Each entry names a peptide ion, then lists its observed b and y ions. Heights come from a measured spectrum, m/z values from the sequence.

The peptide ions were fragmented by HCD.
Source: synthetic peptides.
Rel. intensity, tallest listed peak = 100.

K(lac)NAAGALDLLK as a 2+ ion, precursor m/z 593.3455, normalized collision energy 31
147.113 31 y1
260.197 20 y2
293.153 1 b6^2+
315.166 100 b2
349.695 1 b7^2+
373.281 26 y3
386.203 78 b3
457.241 6 b4
488.308 14 y4
514.262 4 b5
601.392 14 y5
672.429 15 y6
698.383 3 b7
729.451 73 y7
800.488 67 y8
813.410 4 b8
871.525 84 y9
926.494 6 b9
985.568 42 y10

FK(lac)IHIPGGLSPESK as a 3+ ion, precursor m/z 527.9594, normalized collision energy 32
147.113 13 y1
230.624 2 y4^2+
234.145 35 y2
274.140 2 y5^2+
299.671 12 b4^2+
348.192 22 b2
356.213 2 b5^2+
404.739 1 b6^2+
433.250 3 b7^2+
436.230 92 y9^2+
460.240 45 y4
461.276 20 b3
492.772 1 y10^2+
518.303 1 b9^2+
547.272 24 y5
561.301 3 y11^2+
598.335 100 b4
610.345 1 b11^2+
711.419 41 b5
717.378 15 y7
717.901 1 y13^2+
718.383 8 b13^2+
774.399 49 y8
808.472 1 b6
871.452 70 y9
922.515 3 b8
984.536 2 y10
1035.599 2 b9
1122.631 2 b10

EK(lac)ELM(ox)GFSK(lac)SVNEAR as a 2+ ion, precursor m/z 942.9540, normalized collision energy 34
175.119 39 y1
246.156 26 y2
330.166 34 b2
459.209 29 b3
489.242 33 y4
555.283 6 y9^2+
572.293 7 b4
675.342 41 y6
875.458 21 y7
962.490 70 y8
1109.559 16 y9
1166.580 100 y10
1313.615 16 y11

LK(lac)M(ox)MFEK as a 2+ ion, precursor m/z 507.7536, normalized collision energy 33
147.113 62 y1
276.155 28 y2
314.207 49 b2
423.224 29 y3
451.212 24 y6^2+
461.243 31 b3
554.264 37 y4
592.283 8 b4
701.300 100 y5
901.416 71 y6

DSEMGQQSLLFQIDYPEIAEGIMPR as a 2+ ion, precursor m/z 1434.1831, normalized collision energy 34
175.119 20 y1
272.172 44 y2
332.109 28 b3
403.212 24 y3
463.149 7 b4
520.171 9 b5
573.318 49 y5
648.229 10 b6
702.360 12 y6
773.397 31 y7
776.288 10 b7
863.320 8 b8
886.482 17 y8
976.404 4 b9
1015.524 7 y9
1089.488 6 b10
1112.577 100 y10
1275.640 70 y11
1390.667 40 y12
1503.751 28 y13
1631.810 19 y14
1778.878 27 y15
1891.962 10 y16

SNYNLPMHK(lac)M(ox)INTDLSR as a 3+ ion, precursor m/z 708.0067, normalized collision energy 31
175.119 60 y1
202.082 97 b2
262.151 10 y2
296.158 1 y5^2+
353.180 3 y6^2+
365.146 15 b3
375.235 24 y3
479.188 8 b4
483.240 1 y8^2+
490.262 6 y4
583.298 2 y9^2+
591.310 17 y5
592.273 16 b5
651.827 36 y10^2+
652.792 1 b10^2+
689.325 2 b6
705.353 12 y6
717.347 14 y11^2+
765.874 100 y12^2+
818.437 15 y7
822.416 22 y13^2+
874.393 1 b14^2+
879.437 11 y14^2+
960.969 16 y15^2+
965.472 19 y8
974.451 1 b16^2+
1165.588 12 y9
1302.647 5 y10
1433.688 1 y11
1530.740 3 y12
1643.824 1 y13

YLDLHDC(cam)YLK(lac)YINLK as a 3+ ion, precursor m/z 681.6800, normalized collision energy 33
147.113 44 y1
244.166 5 y4^2+
260.197 41 y2
277.155 32 b2
374.240 82 y3
392.182 12 b3
425.755 19 y6^2+
487.324 69 y4
642.325 14 b5
650.387 100 y5
757.352 19 b6
850.503 100 y6
963.587 34 y7
1126.651 14 y8

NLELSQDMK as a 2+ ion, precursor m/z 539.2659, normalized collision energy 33
147.113 79 y1
228.134 44 b2
278.153 64 y2
357.177 27 b3
393.180 21 y3
425.702 4 y7^2+
470.261 13 b4
521.239 7 y4
608.271 56 y5
721.355 63 y6
850.398 100 y7
963.482 6 y8

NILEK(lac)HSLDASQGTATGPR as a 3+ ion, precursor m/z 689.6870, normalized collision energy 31
175.119 11 y1
228.134 74 b2
272.172 19 y2
301.666 2 y6^2+
329.193 21 y3
341.218 11 b3
394.206 1 y8^2+
430.241 50 y4
437.723 1 y9^2+
470.261 3 b4
473.241 1 y10^2+
501.278 25 y5
504.280 1 b8^2+
561.793 6 b9^2+
597.312 4 b10^2+
602.326 19 y6
640.828 1 b11^2+
659.347 100 y7
670.377 2 b5
699.342 14 y14^2+
733.368 3 b13^2+
787.406 30 y8
799.400 10 y15^2+
807.436 6 b6
863.921 10 y16^2+
869.934 1 b16^2+
874.438 25 y9
894.468 2 b7
920.463 41 y17^2+
945.475 17 y10
977.005 1 y18^2+
1007.552 3 b8
1060.502 18 y11
1122.579 9 b9
1173.586 9 y12
1193.616 6 b10
1260.618 12 y13
1280.648 4 b11
1397.677 3 y14
1465.728 1 b13
1566.776 1 b14

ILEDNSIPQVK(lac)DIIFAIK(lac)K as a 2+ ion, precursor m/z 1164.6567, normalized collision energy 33
147.113 4 y1
227.175 20 b2
347.229 30 y2
356.218 6 b3
460.313 11 y3
471.245 7 b4
531.350 13 y4
585.288 5 b5
672.320 16 b6
678.419 26 y5
772.458 10 y12^2+
785.404 4 b7
791.503 14 y6
904.587 10 y7
1019.614 8 y8
1219.730 13 y9
1318.798 9 y10
1543.909 100 y12

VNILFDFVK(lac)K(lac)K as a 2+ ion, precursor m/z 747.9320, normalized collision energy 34
147.113 6 y1
214.119 100 b2
327.203 33 b3
347.229 27 y2
440.287 2 b4
547.345 31 y3
646.413 9 y4
793.482 15 y5
908.509 20 y6
1055.577 35 y7
1168.661 24 y8
1281.745 5 y9
1395.788 5 y10